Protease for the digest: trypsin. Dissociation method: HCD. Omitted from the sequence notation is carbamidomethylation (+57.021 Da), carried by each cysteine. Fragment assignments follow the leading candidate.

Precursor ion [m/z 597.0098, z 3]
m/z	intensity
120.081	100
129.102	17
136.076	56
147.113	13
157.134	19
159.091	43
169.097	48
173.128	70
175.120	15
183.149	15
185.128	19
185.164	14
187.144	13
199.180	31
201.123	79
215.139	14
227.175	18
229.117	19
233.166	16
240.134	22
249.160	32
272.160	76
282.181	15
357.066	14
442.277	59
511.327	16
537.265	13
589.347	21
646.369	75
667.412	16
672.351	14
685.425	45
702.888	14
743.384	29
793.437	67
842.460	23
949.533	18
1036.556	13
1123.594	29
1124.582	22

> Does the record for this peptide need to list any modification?
The answer is no.

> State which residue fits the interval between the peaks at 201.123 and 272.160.
The step is 71.037; alanine (A) has residue mass 71.037 and matches it.

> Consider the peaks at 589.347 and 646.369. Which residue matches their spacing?
Delta = 57.022; match: glycine (G) (residue mass 57.021).

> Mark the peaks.
y1 +R at 175.12, y4 +PLG at 442.28, y5 +F at 589.35, y6 +G at 646.37, y7 +F at 793.44, y9 +GV at 949.53, y10 +S at 1036.56, y11 +S at 1123.59, y14++ +PAI at 702.89, b2 +SI at 201.12, b3 +A at 272.16, a2 at 173.13, internal-IA-CO at 157.13, internal-PA at 169.10, internal-IA at 185.13, internal-AIP at 282.18, imm. F at 120.08

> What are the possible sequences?
* SIAIPAISSGVFGFPLGR (99%)